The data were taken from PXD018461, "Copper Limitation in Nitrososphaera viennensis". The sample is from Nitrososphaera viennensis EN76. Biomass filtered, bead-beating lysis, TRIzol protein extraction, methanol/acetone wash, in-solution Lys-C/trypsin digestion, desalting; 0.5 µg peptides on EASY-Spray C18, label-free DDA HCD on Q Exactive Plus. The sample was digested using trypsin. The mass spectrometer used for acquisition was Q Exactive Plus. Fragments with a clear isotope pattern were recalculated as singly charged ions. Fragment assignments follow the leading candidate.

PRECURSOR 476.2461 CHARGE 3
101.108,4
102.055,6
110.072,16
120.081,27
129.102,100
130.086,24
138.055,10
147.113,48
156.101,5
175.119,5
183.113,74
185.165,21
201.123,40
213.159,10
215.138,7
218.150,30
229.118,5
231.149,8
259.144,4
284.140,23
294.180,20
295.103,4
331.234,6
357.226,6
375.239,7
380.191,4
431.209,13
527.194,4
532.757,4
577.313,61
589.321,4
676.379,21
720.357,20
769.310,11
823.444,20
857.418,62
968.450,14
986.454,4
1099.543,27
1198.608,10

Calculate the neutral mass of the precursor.
The m/z less the proton mass (1.00728), all multiplied by 3, is 1425.716 Da.

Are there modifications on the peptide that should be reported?
The answer is no.

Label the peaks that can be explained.
K immonium (101.108) | a1 (102.055) | H immonium (110.072) | y1-H2O (129.102) | y1-NH3 (130.086) | y1 (147.113) | internal VL-CO (185.165) | a2 (201.123) | internal VL (213.159) | y2 (218.150) | b2 (229.118) | y3 (331.234) | internal LEH (380.191) | internal EHME (527.194) | y5 (589.321) | y6 (720.357) | y7 (857.418) | y8-H2O (968.450) | y8 (986.454) | y9 (1099.543) | y10 (1198.608)

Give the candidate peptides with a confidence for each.
EVVLEHMEEIAK
Confidence: very strong, 99%
Competing matches: none close

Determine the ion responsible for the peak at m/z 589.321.
The ion y5 gives the peak at m/z 589.321; it corresponds to the last 5 residues (EEIAK), charge 1+.

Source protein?
Replication factor C small subunit (rfcS, A0A060HG31), residues 178 to 189.

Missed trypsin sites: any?
Count: 0.